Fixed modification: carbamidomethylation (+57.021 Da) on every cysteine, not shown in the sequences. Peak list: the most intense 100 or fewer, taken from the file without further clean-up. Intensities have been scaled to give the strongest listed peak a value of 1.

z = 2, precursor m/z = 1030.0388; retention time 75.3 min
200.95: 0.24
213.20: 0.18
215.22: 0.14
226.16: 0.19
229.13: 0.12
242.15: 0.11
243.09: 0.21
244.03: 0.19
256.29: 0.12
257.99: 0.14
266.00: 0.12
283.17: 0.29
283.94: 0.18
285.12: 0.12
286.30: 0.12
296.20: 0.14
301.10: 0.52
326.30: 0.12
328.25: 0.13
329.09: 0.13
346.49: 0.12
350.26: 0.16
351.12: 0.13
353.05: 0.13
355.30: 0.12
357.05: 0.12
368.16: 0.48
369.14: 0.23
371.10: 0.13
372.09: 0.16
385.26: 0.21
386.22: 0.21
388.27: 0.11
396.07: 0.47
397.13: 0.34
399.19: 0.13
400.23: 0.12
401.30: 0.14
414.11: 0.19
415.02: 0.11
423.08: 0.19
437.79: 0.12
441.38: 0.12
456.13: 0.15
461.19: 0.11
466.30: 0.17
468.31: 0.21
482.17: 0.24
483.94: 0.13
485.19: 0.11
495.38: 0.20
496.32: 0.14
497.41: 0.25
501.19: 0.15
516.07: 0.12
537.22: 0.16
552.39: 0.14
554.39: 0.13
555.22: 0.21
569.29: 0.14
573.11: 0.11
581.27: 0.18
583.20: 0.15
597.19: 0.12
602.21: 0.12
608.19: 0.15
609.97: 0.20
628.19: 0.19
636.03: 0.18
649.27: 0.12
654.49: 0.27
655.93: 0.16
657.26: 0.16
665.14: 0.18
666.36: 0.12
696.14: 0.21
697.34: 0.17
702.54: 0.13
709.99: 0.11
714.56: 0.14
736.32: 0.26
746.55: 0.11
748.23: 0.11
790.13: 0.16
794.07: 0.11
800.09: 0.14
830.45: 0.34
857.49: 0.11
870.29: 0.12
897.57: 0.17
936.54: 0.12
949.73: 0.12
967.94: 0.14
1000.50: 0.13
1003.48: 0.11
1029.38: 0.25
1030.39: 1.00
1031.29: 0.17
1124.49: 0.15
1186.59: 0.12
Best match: ENGIVDLPATLAEALEEFK
How sure: 0.99
Could also be: none close
Modified residues: none | Elemental formula: C92H147N21O32 | Calculated mass: 2058.0521 Da | Precursor mass error: +5.3 ppm | Explained intensity: 13% | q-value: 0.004 | Measured neutral mass: 2058.063 Da
Labelled peaks: 301.10 -> b3, 396.07 -> b4-18, 414.11 -> b4, 423.08 -> y3, 485.19 -> a5, 552.39 -> y4, 628.19 -> b6, 665.14 -> y5, 736.32 -> y6, 936.54 -> y8

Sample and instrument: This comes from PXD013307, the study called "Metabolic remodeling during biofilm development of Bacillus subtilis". organism=Bacillus subtilis subsp. subtilis NCIB 3610 = ATCC 6051 = DSM 10. Recorded for this sample: strain: NCIB 3610; material: pellicle biofilm cells; time: 32 h. enzyme=trypsin. Tandem mass spectra were obtained by HCD. Low-resolution MS/MS; allow 0.5 m/z on fragment masses.